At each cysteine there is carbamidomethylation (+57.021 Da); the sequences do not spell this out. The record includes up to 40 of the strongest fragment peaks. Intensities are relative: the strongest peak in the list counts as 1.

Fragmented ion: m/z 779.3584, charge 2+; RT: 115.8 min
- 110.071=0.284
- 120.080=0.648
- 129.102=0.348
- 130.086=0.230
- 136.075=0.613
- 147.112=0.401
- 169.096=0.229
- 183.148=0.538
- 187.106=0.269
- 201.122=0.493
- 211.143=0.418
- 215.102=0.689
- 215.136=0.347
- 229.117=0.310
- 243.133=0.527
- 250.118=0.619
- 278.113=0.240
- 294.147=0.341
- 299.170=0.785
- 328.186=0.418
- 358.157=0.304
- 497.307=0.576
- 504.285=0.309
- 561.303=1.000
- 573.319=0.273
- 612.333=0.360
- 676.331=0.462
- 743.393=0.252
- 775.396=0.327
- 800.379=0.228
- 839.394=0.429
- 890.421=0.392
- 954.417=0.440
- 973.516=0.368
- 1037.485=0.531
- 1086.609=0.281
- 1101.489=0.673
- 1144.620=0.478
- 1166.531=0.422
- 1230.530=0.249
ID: VDIEFDYDGPLM[Oxidation]K - almost certain, 99%
Theoretical neutral mass: 1556.7069 Da | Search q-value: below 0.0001 | From protein: 4-aminobutyrate aminotransferase, mitochondrial (Abat, P61922) | Protein's organism: Mus musculus | Neutral mass: 1556.702 Da | Stretches of unproven order: V1-D2, P10-L11
Peaks accounted for:
  120.080 Imm-F
  129.102 y(1)-H2O
  130.086 y(1)-NH3
  136.075 Imm-Y
  147.112 y(1)
  183.148 PL-CO internal
  187.106 a(2)
  201.122 DI-CO internal
  211.143 PL internal
  215.102 b(2)
  215.136 IE-CO internal
  229.117 DI internal
  243.133 IE internal
  294.147 y(2)
  328.186 b(3)
  358.157 DIE internal
  497.307 y(5)-CH4SO
  504.285 y(4)
  561.303 y(5)
  612.333 y(6)-CH4SO
  676.331 y(6)
  775.396 y(7)-CH4SO
  839.394 y(7)
  890.421 y(8)-CH4SO
  954.417 y(8)
  1037.485 y(9)-CH4SO
  1101.489 y(9)
  1166.531 y(10)-CH4SO
  1230.530 y(10)

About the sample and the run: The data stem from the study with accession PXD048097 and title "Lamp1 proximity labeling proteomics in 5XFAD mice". Sampled organism(s): Mus musculus. Digestion protease: trypsin. Acquisition: HCD on Q Exactive.